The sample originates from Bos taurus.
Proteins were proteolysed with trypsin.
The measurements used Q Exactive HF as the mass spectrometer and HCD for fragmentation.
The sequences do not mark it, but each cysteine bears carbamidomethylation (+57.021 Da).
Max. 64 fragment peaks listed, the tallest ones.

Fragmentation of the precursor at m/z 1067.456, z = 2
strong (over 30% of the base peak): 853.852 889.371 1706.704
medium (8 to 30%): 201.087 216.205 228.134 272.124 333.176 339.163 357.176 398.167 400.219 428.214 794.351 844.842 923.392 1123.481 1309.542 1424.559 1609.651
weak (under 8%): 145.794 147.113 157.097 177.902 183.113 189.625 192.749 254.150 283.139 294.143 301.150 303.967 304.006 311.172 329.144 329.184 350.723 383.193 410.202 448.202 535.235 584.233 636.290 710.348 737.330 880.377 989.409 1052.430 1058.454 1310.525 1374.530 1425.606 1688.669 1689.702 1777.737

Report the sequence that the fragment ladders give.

With a charge of 2+, the precursor at m/z 1067.456 amounts to 2132.897 Da as a neutral molecule.

The y series is read from the C-terminus and starts from water plus a proton (19.018):
y1 147.113: +128.095 = K
y? 333.176: +186.063 = perhaps W, or A + D, or E + G (order unknown)
y? 448.202: +115.026 = D
y? 535.235: +87.033 = S
y? 636.290: +101.055 = T
y? 737.330: +101.040 = T
y? 794.351: +57.021 = G
y? 923.392: +129.041 = E
y? 1052.430: +129.038 = E
y? 1123.481: +71.051 = A
y? 1309.542: +186.061 = perhaps W, or A + D, or E + G (order unknown)
y? 1424.559: +115.017 = D
y? 1609.651: +185.092 = perhaps A + N, or G + Q (order unknown)
y? 1706.704: +97.053 = P
y? 1777.737: +71.033 = A
Remaining mass between the last y ion and MH+: 356.17 = a stretch of undetermined residues

The b series is read from the N-terminus and starts from a proton (1.007):
b? 157.097: +156.090 = perhaps R, or G + V (order unknown)
b? 228.134: +71.037 = A
b? 357.176: +129.042 = E
b? 428.214: +71.038 = A
b? 710.348: +282.134 = a stretch of undetermined residues

Sequence with mass gaps: <gap 156.090>AEAP<gap 185.092>D<gap 186.061>AEEGTTSD<gap 186.063>K.

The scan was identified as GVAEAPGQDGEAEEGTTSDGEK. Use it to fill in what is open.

Gap 156.090 -> GV (156.090)
Gap 185.092 -> GQ (185.080)
Gap 186.061 -> GE (186.064)
Gap 186.063 -> GE (186.064)
Its calculated mass is 2132.898 Da, and the precursor gives 2132.897.

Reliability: 0.99
Fragment ions: 147.113 is y1 | 157.097 is b2 | 201.087 is AE internal | 228.134 is b3 | 272.124 is AEA internal | 283.139 is PGQ internal | 329.184 is a4 | 333.176 is y3 | 339.163 is b4-H2O | 357.176 is b4 | 398.167 is PGQD internal | 400.219 is a5 | 410.202 is b5-H2O | 428.214 is b5 | 448.202 is y4 | 535.235 is y5 | 584.233 is PGQDGE internal | 636.290 is y6 | 710.348 is b8 | 737.330 is y7 | 794.351 is y8 | 844.842 is y17-H2O^2 | 853.852 is y17^2 | 889.371 is y18^2 | 923.392 is y9 | 989.409 is y20^2 | 1052.430 is y10 | 1058.454 is p-H2O^2 | 1123.481 is y11 | 1309.542 is y13 | 1424.559 is y14 | 1609.651 is y16 | 1688.669 is y17-H2O | 1706.704 is y17 | 1777.737 is y18